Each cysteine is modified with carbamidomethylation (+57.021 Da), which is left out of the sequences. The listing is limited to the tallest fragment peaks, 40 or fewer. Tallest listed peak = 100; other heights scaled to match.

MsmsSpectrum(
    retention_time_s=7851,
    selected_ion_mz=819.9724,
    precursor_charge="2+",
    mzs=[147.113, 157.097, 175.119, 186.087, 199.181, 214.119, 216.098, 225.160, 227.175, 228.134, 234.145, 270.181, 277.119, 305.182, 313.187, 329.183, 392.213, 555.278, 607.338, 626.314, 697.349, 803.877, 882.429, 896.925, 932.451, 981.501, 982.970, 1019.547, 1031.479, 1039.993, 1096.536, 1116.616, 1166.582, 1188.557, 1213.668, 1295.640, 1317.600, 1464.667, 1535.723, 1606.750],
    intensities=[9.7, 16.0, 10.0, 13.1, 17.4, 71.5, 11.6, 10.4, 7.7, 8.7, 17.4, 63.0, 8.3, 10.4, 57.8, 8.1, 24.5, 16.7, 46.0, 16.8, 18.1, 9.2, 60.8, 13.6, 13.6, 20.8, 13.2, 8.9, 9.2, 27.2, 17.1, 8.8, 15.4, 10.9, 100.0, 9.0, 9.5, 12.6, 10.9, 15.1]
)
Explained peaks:
175.119 y1
214.119 b2
313.187 b3
607.338 y11(2+)
1116.616 y10
1213.668 y11
Best hit: VNVIPPLAQATVNFR (confidence 90%)
Mods: none
Calculated monoisotopic mass: 1637.9253 Da
Intensity explained: 35%
Cleavages seen: 5 of 14
Observed mass: 1637.930 Da

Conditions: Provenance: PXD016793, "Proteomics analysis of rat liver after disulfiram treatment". Derived from Rattus norvegicus. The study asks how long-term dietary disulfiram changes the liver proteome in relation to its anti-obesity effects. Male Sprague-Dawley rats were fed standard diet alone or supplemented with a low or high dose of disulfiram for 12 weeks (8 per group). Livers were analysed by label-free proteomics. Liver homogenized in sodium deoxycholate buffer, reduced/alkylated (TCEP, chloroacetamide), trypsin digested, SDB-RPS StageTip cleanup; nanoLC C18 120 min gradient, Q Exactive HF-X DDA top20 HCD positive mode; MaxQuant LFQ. Sample details: strain: Sprague-Dawley; material: liver; treatment: disulfiram; dose: 100 mg/kg body weight; medium: standard diet; time: 12 weeks. The proteins had been digested by trypsin. Fragmentation by HCD.